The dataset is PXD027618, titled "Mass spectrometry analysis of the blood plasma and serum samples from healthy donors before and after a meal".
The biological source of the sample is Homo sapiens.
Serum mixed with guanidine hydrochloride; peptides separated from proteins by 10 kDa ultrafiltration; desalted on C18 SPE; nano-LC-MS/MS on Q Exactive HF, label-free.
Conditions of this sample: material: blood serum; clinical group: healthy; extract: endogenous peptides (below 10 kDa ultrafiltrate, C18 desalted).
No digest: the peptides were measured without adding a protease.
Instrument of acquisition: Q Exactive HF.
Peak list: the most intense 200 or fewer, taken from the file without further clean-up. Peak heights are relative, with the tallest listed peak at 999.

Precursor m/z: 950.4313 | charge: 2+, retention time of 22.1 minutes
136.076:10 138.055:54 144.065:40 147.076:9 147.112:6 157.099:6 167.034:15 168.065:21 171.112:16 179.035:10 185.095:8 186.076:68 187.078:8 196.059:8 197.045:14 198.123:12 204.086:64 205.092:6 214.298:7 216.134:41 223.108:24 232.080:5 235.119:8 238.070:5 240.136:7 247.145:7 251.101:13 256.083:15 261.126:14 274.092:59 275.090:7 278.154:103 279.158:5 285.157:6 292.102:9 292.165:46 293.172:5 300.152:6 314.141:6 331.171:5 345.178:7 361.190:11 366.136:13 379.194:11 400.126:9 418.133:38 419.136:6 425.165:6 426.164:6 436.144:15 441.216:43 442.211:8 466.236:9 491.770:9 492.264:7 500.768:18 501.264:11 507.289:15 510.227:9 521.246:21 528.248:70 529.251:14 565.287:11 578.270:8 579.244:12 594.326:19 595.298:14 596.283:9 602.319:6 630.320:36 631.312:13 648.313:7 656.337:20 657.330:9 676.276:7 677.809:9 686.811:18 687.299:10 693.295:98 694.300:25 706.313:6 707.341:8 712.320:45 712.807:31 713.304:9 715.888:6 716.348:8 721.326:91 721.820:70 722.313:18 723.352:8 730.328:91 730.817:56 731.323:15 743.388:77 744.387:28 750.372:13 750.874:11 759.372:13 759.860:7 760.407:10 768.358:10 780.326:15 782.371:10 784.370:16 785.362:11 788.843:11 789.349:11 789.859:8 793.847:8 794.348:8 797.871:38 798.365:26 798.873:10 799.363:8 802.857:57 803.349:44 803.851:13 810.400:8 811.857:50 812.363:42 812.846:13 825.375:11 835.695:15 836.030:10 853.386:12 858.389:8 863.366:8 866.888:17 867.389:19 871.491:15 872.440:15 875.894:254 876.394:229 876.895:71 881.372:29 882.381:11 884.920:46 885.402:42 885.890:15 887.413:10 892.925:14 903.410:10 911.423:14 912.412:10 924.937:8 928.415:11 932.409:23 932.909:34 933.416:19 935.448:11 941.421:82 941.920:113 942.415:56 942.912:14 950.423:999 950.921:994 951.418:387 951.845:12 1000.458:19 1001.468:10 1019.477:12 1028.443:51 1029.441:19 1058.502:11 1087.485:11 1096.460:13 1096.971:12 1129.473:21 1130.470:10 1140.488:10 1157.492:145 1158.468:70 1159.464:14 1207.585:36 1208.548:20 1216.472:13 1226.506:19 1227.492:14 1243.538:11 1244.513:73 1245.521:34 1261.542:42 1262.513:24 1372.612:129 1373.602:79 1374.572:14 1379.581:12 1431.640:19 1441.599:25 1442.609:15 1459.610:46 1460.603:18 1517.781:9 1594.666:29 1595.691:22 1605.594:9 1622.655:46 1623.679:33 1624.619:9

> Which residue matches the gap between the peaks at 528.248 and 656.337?
The match is lysine (K): gap 128.089, residue mass 128.095.

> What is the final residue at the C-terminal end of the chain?
Residue: methionine (M).

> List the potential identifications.
SYNRGDSTFESKSYKM [99%]

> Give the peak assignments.
950.423 is parent++, 950.921 is parent++ isotope, 951.418 is parent++ 2nd isotope, 875.894 is b15++, 876.394 is b15++ isotope, 1157.492 is b10, 1372.612 is b12, 941.920 is parent-NH3++, 278.154 is y2, 693.295 is b6, 730.328 is b13++, 721.326 is b13-H2O++, 941.421 is parent-H2O++, 1373.602 is b12 isotope, 743.388 is y6, 1244.513 is b11, 876.895 is b15++ 2nd isotope, 721.820 is b13-H2O++ isotope, 528.248 is y4, 802.857 is b14-H2O++, 942.415 is parent-NH3++ isotope, 1028.443 is b9, 811.857 is b14++, 292.165 is internal YK, 1459.610 is b13, 803.349 is b14-NH3++, 441.216 is y3, 812.363 is b14++ isotope, 216.134 is internal SK, 1207.585 is y10, 1245.521 is b11 isotope, 881.372 is b8, 744.387 is y6 isotope, 694.300 is b6 isotope, 223.108 is a2, 521.246 is b4, 656.337 is y5, 867.389 is b15-H2O++ isotope, 1226.506 is b11-H2O, 1431.640 is a13, 1029.441 is b9 isotope, 1000.458 is a9, 1460.603 is b13 isotope, 722.313 is b13-H2O++ 2nd isotope, 686.811 is b12++, 866.888 is b15-H2O++, 780.326 is b7, 507.289 is internal KSYK, 261.126 is y2-NH3, 942.912 is parent-NH3++ 2nd isotope, 529.251 is y4 isotope, 1227.492 is b11-NH3, 803.851 is b14-NH3++ isotope, 251.101 is b2, 759.372 is y13-H2O++, 198.123 is internal SK-H2O, 579.244 is b10++, 1019.477 is y8, 853.386 is a8, 379.194 is internal KSY, 882.381 is b8 isotope, 825.375 is y14++, 361.190 is internal KSY-H2O, 136.076 is Imm-Y, 768.358 is y13++, 1001.468 is a9 isotope, 657.330 is y5 isotope, 466.236 is internal SKSY, 677.809 is b12-H2O++, 863.366 is b8-H2O, 578.270 is b5, 759.860 is y13-NH3++, 676.276 is b6-NH3, 345.178 is internal ESK, 293.172 is internal YK isotope, 279.158 is y2 isotope

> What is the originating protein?
Fibrinogen alpha chain (FGA, P02671), residues 588 to 603.

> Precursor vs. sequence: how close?
A theoretical m/z of 950.4307 puts the error at +0.6 ppm.

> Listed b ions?
b2, b4, b5, b6, b7, b8, b9, b10, b11, b12, b13, b14 and b15.